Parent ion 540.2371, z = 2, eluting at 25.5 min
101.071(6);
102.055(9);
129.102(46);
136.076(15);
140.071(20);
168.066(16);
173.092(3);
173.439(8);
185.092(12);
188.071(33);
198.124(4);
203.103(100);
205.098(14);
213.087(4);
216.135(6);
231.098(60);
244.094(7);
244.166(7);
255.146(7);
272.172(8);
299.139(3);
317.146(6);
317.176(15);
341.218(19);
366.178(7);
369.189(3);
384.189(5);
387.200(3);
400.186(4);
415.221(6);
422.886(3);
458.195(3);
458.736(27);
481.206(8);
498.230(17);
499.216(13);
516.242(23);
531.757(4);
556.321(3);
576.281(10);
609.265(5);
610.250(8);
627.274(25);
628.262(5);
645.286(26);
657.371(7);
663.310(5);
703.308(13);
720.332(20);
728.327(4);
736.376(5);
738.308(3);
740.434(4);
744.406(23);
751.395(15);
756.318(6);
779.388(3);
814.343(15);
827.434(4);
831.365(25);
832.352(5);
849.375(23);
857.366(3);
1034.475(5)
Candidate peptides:
#1 TEEGSKNEW (99%)
Mods: none; Chemical formula: C45H66N12O19; Bonds covered: 5 of 8; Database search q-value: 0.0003; From protein: Spindlin-3 (SPIN3, Q5JUX0); Location: 139-147; Observed mass: 1078.460 Da
Matched peaks:
203.10	a(2)
231.10	b(2)
831.37	y(7)-H2O
849.38	y(7)
720.33	y(6)
205.10	y(1)
703.31	y(6)-NH3
576.28	y(4)
102.06	E immonium
832.35	y(7)-NH3
663.31	y(5)
728.33	b(7)-H2O
213.09	b(2)-H2O
857.37	b(8)-H2O
387.20	int GSKN

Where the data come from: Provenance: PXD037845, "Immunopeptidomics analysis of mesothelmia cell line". The specimen is from Homo sapiens. Undigested sample; no protease applied. Instrument: Orbitrap Fusion.